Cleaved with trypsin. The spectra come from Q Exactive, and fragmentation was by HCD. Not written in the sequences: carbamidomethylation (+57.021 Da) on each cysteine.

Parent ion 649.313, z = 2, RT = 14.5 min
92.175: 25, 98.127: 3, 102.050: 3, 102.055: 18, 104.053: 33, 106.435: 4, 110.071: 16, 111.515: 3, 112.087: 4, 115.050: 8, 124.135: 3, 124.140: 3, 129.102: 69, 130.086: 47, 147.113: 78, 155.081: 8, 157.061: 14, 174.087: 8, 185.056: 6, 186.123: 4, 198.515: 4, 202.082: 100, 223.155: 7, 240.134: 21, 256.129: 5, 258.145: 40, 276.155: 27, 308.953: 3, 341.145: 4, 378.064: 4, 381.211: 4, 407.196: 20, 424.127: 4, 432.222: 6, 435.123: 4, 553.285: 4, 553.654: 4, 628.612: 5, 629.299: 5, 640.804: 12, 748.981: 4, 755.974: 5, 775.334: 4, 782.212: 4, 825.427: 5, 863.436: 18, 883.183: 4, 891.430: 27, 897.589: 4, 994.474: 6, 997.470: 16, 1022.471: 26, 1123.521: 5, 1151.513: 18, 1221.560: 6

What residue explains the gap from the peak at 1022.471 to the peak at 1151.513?
The gap is 129.042, which matches glutamate (E), residue mass 129.043.

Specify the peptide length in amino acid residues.
It has 11 residues.

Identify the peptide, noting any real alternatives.
SNVGDRYVMEK, probability 0.99

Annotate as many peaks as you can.
102.06 -> imm E | 104.05 -> imm M | 112.09 -> imm R-NH3 | 129.10 -> y1-H2O | 130.09 -> y1-NH3 | 147.11 -> y1 | 174.09 -> a2 | 185.06 -> b2-NH3 | 202.08 -> b2 | 258.15 -> y2-H2O | 276.16 -> y2 | 341.15 -> b4-NH3 | 407.20 -> y3 | 629.30 -> b6 | 640.80 -> precursor-NH3++ | 775.33 -> b7-NH3 | 825.43 -> y6 | 863.44 -> a8 | 891.43 -> b8 | 994.47 -> a9 | 997.47 -> y8 | 1022.47 -> b9 | 1123.52 -> a10 | 1151.51 -> b10

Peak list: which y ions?
y1, y2, y3, y6 and y8.